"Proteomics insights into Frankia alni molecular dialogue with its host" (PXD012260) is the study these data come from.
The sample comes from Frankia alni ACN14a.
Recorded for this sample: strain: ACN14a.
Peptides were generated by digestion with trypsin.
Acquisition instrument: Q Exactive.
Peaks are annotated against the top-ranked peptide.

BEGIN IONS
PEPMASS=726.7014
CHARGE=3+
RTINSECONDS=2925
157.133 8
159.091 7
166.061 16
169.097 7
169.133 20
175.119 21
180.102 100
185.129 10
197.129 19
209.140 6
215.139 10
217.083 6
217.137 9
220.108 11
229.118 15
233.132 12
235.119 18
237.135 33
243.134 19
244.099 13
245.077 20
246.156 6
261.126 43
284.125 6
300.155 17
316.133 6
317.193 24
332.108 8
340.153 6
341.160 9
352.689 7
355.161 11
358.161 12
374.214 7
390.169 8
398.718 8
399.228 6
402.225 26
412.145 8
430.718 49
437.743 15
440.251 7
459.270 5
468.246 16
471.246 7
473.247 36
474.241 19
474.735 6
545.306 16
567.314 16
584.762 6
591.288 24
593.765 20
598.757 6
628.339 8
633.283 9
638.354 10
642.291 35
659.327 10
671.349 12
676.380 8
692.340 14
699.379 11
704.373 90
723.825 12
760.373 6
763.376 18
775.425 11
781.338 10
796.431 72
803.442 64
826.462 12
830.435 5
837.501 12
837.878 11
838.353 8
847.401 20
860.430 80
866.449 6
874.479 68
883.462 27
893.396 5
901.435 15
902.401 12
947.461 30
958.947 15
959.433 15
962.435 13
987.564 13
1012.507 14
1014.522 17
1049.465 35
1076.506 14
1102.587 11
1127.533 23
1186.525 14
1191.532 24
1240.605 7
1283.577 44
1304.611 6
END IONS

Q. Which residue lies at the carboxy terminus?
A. R, that is, arginine.

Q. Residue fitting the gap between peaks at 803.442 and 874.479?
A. The difference is 71.037, which corresponds to alanine (A), residue mass 71.037.

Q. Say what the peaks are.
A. y1 = 175.119; y2 = 246.156; y3 = 317.193; y5 = 545.306; y6 = 692.340; y7 = 763.376; y8 = 860.430; y8²⁺ = 430.718; y9 = 947.461; y10 = 1076.506; y11 = 1191.532; y12 = 1304.611; b2 = 237.135; b6 = 591.288; b7 = 704.373; b7²⁺ = 352.689; b8 = 803.442; b8²⁺ = 402.225; b9 = 874.479; b9²⁺ = 437.743; b10 = 987.564; b11 = 1102.587; y6-CH4SO = 628.339; y7-CH4SO = 699.379; y8-CH4SO = 796.431; y8-CH4SO²⁺ = 398.718; y9-CH4SO = 883.462; y10-CH4SO = 1012.507; y11-CH4SO = 1127.533; a2 = 209.140; a7 = 676.380; internal-PDA = 284.125; internal-ALD = 300.155; internal-PAM[Oxidation] = 316.133; internal-DES = 332.108; internal-LDE-H2O = 340.153; internal-PDAA = 355.161; internal-LDE = 358.161; internal-PDAAL = 468.246; internal-PDAALV = 567.314

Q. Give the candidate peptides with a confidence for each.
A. VHPDAALVALDESPAM[Oxidation]LDAAR (0.99)
Another precursor seems to contribute: IM[Oxidation]LEIDYPHSDSTWPNSR, 3+, precursor 726.33. Ions: b2 = 261.126; b3 = 374.214; y4 = 473.247; y5 = 659.327; y6 = 760.373; y7 = 847.401; y8 = 962.435; y9 = 1049.465; y10 = 1186.525; y11 = 1283.577